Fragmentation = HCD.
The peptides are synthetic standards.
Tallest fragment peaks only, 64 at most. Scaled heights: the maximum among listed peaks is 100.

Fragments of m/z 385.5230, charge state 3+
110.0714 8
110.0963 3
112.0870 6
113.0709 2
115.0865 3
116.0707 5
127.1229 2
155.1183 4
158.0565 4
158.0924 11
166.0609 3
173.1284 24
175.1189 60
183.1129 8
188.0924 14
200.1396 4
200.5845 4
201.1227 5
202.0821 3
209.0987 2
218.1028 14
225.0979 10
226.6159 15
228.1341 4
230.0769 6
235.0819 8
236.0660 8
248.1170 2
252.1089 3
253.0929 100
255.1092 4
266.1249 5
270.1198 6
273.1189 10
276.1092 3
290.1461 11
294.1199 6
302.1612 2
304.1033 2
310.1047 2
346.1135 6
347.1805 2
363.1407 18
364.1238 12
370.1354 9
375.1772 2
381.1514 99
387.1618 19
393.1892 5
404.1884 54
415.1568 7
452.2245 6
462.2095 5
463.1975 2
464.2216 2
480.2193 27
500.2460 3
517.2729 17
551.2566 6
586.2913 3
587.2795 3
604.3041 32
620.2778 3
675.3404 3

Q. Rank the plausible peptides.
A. DHQVASLNDR (confidence 0.99)

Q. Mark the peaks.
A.
- 253.0929: b2+
- 381.1514: b3+
- 175.1189: y1+
- 404.1884: y3+
- 604.3041: y5+
- 480.2193: b4+
- 173.1284: internal-SL-CO
- 387.1618: y3-NH3+
- 363.1407: b3-H2O+
- 517.2729: y4+
- 364.1238: b3-NH3+
- 290.1461: y2+
- 158.0924: y1-NH3+
- 273.1189: y2-NH3+
- 225.0979: a2+
- 110.0714: imm. H
- 183.1129: internal-SL-H2O
- 235.0819: b2-H2O+
- 230.0769: internal-ND
- 452.2245: a4+
- 551.2566: b5+
- 112.0870: imm. R-NH3
- 266.1249: internal-HQ
- 462.2095: b4-H2O+
- 201.1227: internal-SL
- 228.1341: internal-QV
- 200.1396: internal-QV-CO
- 587.2795: y5-NH3+
- 620.2778: b6-H2O+
- 675.3404: y6+
- 586.2913: y5-H2O+
- 202.0821: internal-ND-CO
- 500.2460: y4-NH3+
- 463.1975: b4-NH3+
- 347.1805: y9+++